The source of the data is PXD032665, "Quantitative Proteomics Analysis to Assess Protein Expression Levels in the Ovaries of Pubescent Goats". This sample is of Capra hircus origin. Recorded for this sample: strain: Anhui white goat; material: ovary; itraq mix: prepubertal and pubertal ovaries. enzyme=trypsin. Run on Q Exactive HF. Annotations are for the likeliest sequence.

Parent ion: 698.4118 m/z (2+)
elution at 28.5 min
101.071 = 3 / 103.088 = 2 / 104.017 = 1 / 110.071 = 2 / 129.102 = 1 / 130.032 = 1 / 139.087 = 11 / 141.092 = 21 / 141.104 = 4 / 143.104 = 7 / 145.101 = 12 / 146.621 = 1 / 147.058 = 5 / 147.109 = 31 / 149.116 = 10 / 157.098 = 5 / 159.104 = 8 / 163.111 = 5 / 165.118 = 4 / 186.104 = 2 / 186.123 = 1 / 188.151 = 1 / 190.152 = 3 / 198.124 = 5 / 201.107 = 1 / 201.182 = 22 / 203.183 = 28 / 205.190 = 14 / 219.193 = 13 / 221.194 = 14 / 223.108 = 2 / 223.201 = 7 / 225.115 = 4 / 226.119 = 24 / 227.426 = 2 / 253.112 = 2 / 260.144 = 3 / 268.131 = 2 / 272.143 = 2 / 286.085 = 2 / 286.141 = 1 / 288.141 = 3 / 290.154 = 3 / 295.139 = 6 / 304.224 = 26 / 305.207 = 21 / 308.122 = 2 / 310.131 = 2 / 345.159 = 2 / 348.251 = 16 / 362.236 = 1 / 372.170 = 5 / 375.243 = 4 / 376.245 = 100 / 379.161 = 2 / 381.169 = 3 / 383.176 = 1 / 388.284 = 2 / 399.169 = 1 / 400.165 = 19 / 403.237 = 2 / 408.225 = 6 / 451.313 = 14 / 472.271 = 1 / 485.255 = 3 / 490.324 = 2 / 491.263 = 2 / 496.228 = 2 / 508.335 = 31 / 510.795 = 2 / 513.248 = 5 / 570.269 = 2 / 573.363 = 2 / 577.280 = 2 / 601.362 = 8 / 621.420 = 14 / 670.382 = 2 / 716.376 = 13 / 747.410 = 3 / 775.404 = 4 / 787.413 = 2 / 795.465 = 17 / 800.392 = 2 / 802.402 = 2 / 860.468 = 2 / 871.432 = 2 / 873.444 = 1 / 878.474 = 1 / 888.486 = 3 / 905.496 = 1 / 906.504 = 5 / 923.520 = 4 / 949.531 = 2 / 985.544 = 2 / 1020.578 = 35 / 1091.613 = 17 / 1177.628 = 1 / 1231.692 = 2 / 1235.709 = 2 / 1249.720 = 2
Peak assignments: 101.071 [Q immonium] | 345.159 [int C[Propionamide]LG] | 348.251 [a1] | 376.245 [b1] | 400.165 [int PQC[Propionamide]] | 451.313 [y1] | 490.324 [y2-H2O] | 508.335 [y2] | 510.795 [y6^2] | 513.248 [int PQC[Propionamide]L] | 570.269 [int PQC[Propionamide]LG] | 573.363 [a3] | 601.362 [b3] | 621.420 [y3] | 747.410 [a4] | 775.404 [b4] | 795.465 [y4] | 888.486 [b5] | 906.504 [y5-NH3] | 923.520 [y5] | 1020.578 [y6]
Interpretation: [iTRAQ8plex]-APQC[Propionamide]LGK[iTRAQ8plex] [very likely, 90%]
Modifications: an iTRAQ 8-plex tag on the N-terminus, propionamide on C4 and an iTRAQ 8-plex tag on K7; Share of listed intensity explained: 39%; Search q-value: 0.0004; Residues whose order the peaks leave open: none